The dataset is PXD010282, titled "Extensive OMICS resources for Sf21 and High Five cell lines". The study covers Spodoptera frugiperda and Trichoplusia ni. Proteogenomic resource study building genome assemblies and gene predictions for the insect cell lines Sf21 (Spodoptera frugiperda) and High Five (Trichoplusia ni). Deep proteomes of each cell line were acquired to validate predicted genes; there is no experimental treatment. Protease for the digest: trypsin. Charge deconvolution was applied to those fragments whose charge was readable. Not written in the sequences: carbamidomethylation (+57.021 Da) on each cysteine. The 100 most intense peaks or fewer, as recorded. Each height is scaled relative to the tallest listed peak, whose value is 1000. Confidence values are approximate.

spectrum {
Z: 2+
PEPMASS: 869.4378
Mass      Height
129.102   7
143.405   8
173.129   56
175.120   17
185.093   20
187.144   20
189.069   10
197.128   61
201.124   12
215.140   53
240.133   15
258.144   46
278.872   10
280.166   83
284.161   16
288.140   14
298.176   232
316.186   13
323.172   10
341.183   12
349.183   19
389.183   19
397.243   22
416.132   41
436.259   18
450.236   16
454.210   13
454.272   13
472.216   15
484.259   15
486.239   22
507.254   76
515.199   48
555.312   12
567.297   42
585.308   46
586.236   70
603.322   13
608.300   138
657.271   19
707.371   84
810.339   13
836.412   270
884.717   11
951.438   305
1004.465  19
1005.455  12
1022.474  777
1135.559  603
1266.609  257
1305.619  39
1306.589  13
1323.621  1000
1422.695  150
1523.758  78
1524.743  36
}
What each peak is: 175.120 -> y1+ +R; 349.183 -> y3+ +SS; 450.236 -> y4+ +T; 507.254 -> y5+ +G; 608.300 -> y6+ +T; 707.371 -> y7+ +V; 836.412 -> y8+ +E; 951.438 -> y9+ +D; 1022.474 -> y10+ +A; 1135.559 -> y11+ +I; 1266.609 -> y12+ +M; 1323.621 -> y13+ +G; 1422.695 -> y14+ +V; 1523.758 -> y15+ +T; 215.140 -> b2+ +LT; 316.186 -> b3+ +T; 603.322 -> b6+ +VGM; 1004.465 -> y10-H2O+; 1005.455 -> y10-NH3+; 1305.619 -> y13-H2O+; 1306.589 -> y13-NH3+; 197.128 -> b2-H2O+; 298.176 -> b3-H2O+; 397.243 -> b4-H2O+; 454.272 -> b5-H2O+; 585.308 -> b6-H2O+; 187.144 -> a2+; 173.129 -> internal-TV-CO; 189.069 -> internal-GM; 201.124 -> internal-TV; 240.133 -> internal-TVG-H2O; 258.144 -> internal-TVG; 288.140 -> internal-VGM
Proposed peptide: LTTVGMIADEVTGTSSR
Est. probability: 99%
Formula: C71H124N20O28S
Theoretical neutral mass: 1736.8615 Da
Precursor error: -0.2 ppm
Share of listed intensity explained: 89%
Bonds covered: 14 of 16
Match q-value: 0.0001
Order taken from the database: L1-T2